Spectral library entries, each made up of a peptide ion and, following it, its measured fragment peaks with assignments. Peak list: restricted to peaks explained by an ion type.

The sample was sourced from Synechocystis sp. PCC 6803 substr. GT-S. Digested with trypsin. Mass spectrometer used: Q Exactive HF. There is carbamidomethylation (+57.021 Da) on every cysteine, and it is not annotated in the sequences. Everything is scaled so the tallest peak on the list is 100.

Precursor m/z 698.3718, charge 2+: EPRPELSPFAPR
175.117 3 y1
254.161 3 y2-H2O
255.144 4 y2-NH3
272.171 2 y2
383.201 1 b3
585.326 2 y10²⁺
587.331 1 y5
625.340 1 y11-NH3²⁺
633.851 100 y11²⁺
674.363 1 y6
689.368 24 prec-H2O²⁺
787.446 2 y7
995.535 1 y9-H2O
1013.541 6 y9
1124.569 1 b10
Estimated probability: 0.99

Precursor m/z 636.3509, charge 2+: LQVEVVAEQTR
175.118 12 y1
225.123 19 b2-NH3
242.150 93 b2
276.166 6 y2
341.218 13 b3
470.262 9 b4
571.296 7 y10-NH3²⁺
604.305 41 y5
703.372 48 y6
931.484 54 y8
1030.550 100 y9
Estimated probability: 0.99

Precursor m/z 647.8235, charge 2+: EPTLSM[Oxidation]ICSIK
102.055 17 a1
129.102 18 y1-H2O
147.113 46 y1
199.108 20 a2
209.092 37 b2-H2O
310.139 100 b3-H2O
347.228 36 y3
423.223 29 b4-H2O
507.259 55 y4
510.253 22 b5-H2O
620.342 43 y5
703.380 18 y6-CH4SO
767.379 53 y6
790.411 68 y7-CH4SO
967.492 30 y8
Estimated probability: 0.99

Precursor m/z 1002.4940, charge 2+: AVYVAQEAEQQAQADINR
143.117 7 a2
171.113 14 b2
175.119 15 y1
200.102 8 int AQ
235.144 13 int VY-CO
258.108 5 int QE
263.138 15 int VY
272.135 4 y2-NH3
289.160 43 y2
299.170 6 int VAQ
329.145 11 int AQE
334.176 100 b3
400.182 5 int AQEA
402.245 37 y3
405.251 13 a4
428.213 5 int VAQE
433.244 42 b4
462.235 7 int YVAQ
476.286 9 a5
504.280 25 b5
517.272 52 y4
588.309 59 y5
632.338 13 b6
699.342 8 y6-NH3
716.367 49 y6
761.381 24 b7
787.404 61 y7
832.418 15 b8
898.433 8 y8-NH3
915.464 41 y8
961.461 11 b9
1026.496 12 y9-NH3
1043.523 47 y9
1089.518 7 b10
1154.551 5 y10-H2O
1155.544 6 y10-NH3
1172.565 52 y10
1217.579 9 b11
1226.577 9 y11-NH3
1243.603 68 y11
1288.611 7 b12
1354.643 7 y12-H2O
1372.645 50 y12
1482.694 5 y13-H2O
1483.683 20 y13-NH3
1487.706 6 b14
1500.702 39 y13
1554.708 10 y14-NH3
1571.740 61 y14
1670.807 9 y15
Estimated probability: 0.99

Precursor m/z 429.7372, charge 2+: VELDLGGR
72.081 43 immonium V
84.045 6 immonium E-H2O
86.097 100 immonium L/I
88.040 2 immonium D
102.055 7 immonium E
175.119 14 y1
201.123 18 a2
228.133 10 int LGG
229.118 27 b2
289.161 11 y3
342.201 6 b3
517.272 19 y5
630.354 30 y6
Estimated probability: 0.85